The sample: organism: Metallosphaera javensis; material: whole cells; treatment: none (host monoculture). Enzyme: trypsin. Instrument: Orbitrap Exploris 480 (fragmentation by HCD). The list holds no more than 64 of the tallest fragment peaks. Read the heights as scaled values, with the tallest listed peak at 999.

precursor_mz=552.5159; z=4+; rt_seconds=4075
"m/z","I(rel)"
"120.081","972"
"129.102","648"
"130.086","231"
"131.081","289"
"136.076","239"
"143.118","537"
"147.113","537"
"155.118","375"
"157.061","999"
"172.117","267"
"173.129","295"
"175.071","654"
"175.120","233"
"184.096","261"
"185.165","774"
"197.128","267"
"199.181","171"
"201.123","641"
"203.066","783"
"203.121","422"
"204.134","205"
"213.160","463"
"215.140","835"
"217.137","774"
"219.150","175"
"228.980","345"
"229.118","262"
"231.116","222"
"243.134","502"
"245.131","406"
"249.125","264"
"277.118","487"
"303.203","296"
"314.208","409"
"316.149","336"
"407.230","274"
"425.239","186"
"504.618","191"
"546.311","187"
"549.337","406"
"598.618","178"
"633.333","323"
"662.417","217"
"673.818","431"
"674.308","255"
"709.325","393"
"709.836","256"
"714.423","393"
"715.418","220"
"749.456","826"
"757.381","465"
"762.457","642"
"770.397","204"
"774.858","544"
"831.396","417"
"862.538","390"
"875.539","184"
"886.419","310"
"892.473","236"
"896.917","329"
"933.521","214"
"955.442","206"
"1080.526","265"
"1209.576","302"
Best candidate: SDLVMLMAHEYFHSWNVK, near certain
PTMs: none
Molecular formula: C101H147N25O27S2
Calculated monoisotopic mass: 2206.0340 Da
Error: +0.2 ppm
Matched intensity: 31%
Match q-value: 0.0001
Neutral mass: 2206.034 Da
Annotated peaks:
- y1, 147.11
- y4, 546.31
- y5, 633.33
- y6, 770.40
- y8, 1080.53
- y9, 1209.58
- y10^2, 673.82
- y11^2, 709.33
- y12^2, 774.86
- y13^2, 831.40
- y14^2, 896.92
- b2, 203.07
- b3, 316.15
- y1-H2O, 129.10
- y1-NH3, 130.09
- a2, 175.07
- imm(F), 120.08
- imm(Y), 136.08
Likely interfering peptide: ELISIFVVGK/2 at m/z 552.84, with y2 204.13, b2 243.13, y3 303.20, y5 549.34, y7 749.46, y8 862.54